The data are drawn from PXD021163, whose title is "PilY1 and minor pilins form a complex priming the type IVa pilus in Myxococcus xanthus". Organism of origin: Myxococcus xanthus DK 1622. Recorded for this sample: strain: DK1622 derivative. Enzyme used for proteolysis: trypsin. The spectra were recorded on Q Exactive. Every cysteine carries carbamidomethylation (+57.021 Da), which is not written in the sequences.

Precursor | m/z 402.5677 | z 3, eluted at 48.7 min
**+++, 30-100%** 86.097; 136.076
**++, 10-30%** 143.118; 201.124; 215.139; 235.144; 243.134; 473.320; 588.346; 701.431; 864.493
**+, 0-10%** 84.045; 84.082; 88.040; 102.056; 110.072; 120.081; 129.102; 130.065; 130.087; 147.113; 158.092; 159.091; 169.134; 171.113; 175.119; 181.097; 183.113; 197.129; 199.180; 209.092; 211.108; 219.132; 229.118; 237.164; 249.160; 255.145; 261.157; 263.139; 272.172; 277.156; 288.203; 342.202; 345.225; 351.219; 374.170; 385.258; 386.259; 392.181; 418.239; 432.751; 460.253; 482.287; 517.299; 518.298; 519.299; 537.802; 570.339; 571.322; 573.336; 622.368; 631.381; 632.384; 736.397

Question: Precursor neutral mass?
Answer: M = (m/z − 1.00728) × 3 = 1204.681 Da.

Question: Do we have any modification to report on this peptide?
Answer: No modifications to list.

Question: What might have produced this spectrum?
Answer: IEVYLDGLRK 99%

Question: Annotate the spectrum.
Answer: 147.113 [y1] | 473.320 [y4] | 237.164 [y4(2+)] | 588.346 [y5] | 701.431 [y6] | 351.219 [y6(2+)] | 864.493 [y7] | 432.751 [y7(2+)] | 482.287 [y8(2+)] | 243.134 [b2] | 342.202 [b3] | 129.102 [y1-18] | 130.087 [y1-17] | 570.339 [y5-18] | 571.322 [y5-17] | 537.802 [y9-18(2+)] | 215.139 [a2] | 143.118 [GL-28 internal] | 171.113 [GL internal] | 201.124 [EV-28 internal] | 211.108 [EV-18 internal] | 229.118 [EV internal] | 235.144 [VY-28 internal] | 249.160 [YL-28 internal] | 263.139 [VY internal] | 277.156 [YL internal] | 374.170 [EVY-18 internal] | 392.181 [EVY internal] | 84.045 [Imm-E-18] | 84.082 [Imm-K-17] | 86.097 [Imm-L/I] | 88.040 [Imm-D] | 102.056 [Imm-E] | 136.076 [Imm-Y]

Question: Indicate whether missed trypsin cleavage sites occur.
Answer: 1 left uncut: after R9.

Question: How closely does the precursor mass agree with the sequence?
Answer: Taking 402.5678 as the calculated m/z, the error equals -0.3 ppm.

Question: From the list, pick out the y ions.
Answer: y1, y4, y5, y6, y7 and y8.